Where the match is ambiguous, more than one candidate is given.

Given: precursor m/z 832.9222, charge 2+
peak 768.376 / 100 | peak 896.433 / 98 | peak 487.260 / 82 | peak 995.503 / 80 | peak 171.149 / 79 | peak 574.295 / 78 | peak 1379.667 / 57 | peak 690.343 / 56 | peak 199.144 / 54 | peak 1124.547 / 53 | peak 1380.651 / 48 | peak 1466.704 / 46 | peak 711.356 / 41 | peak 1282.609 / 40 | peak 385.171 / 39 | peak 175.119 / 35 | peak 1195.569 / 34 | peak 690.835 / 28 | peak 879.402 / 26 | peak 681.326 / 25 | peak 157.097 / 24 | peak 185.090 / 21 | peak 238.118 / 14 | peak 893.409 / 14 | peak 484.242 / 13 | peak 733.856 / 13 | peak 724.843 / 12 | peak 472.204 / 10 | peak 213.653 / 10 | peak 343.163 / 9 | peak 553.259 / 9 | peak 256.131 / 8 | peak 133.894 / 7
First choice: VVSPSAEVQGHSPSQR
Confidence in the match: 0.99
Molecular formula: C69H113N23O25
Precursor error: +1.2 ppm
Bonds covered: 11 of 15
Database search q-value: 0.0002
Measured neutral mass: 1663.830 Da
Peak identities: y1+ +R 175.119 | y4+ +PSQ 487.260 | y5+ +S 574.295 | y6+ +H 711.356 | y7+ +G 768.376 | y8+ +Q 896.433 | y9+ +V 995.503 | y10+ +E 1124.547 | y12+ +SA 1282.609 | y13+ +P 1379.667 | y13++ 690.343 | y14+ +S 1466.704 | y14++ 733.856 | b2+ +VV 199.144 | y8-NH3+ 879.402 | y13-H2O++ 681.326 | y14-H2O++ 724.843 | a2+ 171.149 | internal SP-CO 157.097 | internal SP 185.090 | internal PSA-H2O 238.118 | internal PSA 256.131 | internal SPSA 343.163 | internal PSAE 385.171 | internal PSAEV 484.242

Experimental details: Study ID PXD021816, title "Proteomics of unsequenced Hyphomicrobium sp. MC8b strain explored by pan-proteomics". In terms of species, the sample is from Hyphomicrobium sp. MC8b. The sample: strain: MC8b; material: cells; medium: mineral minimal medium; time: exponential phase; genome: PRJEB40967. Digestion was done with trypsin. Mass spectrometer: Q Exactive HF.